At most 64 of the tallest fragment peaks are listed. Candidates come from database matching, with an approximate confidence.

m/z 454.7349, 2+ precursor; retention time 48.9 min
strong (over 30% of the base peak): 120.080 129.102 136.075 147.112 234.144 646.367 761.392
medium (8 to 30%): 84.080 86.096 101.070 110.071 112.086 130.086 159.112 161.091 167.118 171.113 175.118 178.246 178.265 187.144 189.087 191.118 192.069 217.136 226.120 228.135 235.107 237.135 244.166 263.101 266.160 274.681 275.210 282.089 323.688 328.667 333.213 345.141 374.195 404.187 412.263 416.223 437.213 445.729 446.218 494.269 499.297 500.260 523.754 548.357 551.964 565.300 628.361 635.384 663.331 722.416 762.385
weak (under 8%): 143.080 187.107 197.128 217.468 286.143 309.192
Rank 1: FDFSHKK
Confidence: 99%
PTMs: none
Intensity explained: 43%
Precursor neutral mass: 907.455 Da
Peak assignments: 120.080 -> imm(F), 129.102 -> y1-H2O, 147.112 -> y1, 761.392 -> y6, 646.367 -> y5, 110.071 -> imm(H), 84.080 -> imm(K-NH3), 235.107 -> a2, 263.101 -> b2, 323.688 -> y5²⁺, 130.086 -> y1-NH3, 628.361 -> y5-H2O, 499.297 -> y4, 446.218 -> precursor-NH3²⁺, 445.729 -> precursor-H2O²⁺, 275.210 -> y2, 412.263 -> y3, 500.260 -> internal-FSHK

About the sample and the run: Recorded for this sample: organism: Saccharomyces cerevisiae. Proteins were subjected to digestion with trypsin. Spectra were acquired by HCD fragmentation.